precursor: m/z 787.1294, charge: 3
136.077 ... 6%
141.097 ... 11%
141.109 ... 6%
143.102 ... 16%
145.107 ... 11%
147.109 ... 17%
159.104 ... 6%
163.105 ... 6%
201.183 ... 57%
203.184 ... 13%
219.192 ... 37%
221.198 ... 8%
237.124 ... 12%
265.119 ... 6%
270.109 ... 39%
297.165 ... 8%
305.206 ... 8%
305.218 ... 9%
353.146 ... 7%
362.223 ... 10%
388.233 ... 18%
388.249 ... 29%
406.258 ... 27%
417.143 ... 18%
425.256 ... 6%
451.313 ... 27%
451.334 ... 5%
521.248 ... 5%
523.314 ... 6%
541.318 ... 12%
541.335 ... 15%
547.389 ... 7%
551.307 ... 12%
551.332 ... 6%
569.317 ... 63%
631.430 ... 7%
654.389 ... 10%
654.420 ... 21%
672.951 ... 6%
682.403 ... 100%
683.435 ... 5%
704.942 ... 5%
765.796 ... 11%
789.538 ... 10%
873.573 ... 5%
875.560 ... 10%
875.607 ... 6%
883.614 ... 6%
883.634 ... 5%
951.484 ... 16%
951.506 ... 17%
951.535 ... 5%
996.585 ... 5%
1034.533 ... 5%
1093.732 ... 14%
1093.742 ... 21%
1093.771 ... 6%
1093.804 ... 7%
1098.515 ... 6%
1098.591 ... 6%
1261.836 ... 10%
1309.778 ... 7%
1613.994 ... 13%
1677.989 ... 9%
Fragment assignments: 136.077 -> imm. Y | 270.109 -> int. PGD | 406.258 -> b1 | 417.143 -> int. PGDM(+15.99) | 451.313 -> y1 | 541.335 -> a2 | 547.389 -> y4 2+ | 551.307 -> b2-H2O | 569.317 -> b2 | 631.430 -> y6 2+ | 654.420 -> a3 | 682.403 -> b3 | 704.942 -> y7 2+ | 765.796 -> precursor-CH4SO 3+ | 883.614 -> y2 | 951.506 -> b6 | 1093.742 -> y4 | 1261.836 -> y6 | 1677.989 -> y10
Candidate: (+304.21)-TYLPGDM(+15.99)PAPLK(+304.21)K(+304.21) 99%
PTMs: an iTRAQ 8-plex tag on the N-terminus, oxidation on M7, an iTRAQ 8-plex tag on K12 and an iTRAQ 8-plex tag on K13
Elemental formula: C87[13C]21H179N24[15N]3O28S
Calculated mass: 2358.3749 Da
Mass error: -3.6 ppm

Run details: The sample is from Arachis hypogaea. Conditions of this sample: run type: fraction series; material: shell; extract: high-pH reversed-phase peptide fraction; itraq channels: mixed treatment conditions. The peptides result from digestion with trypsin. Spectra were acquired on TripleTOF 5600.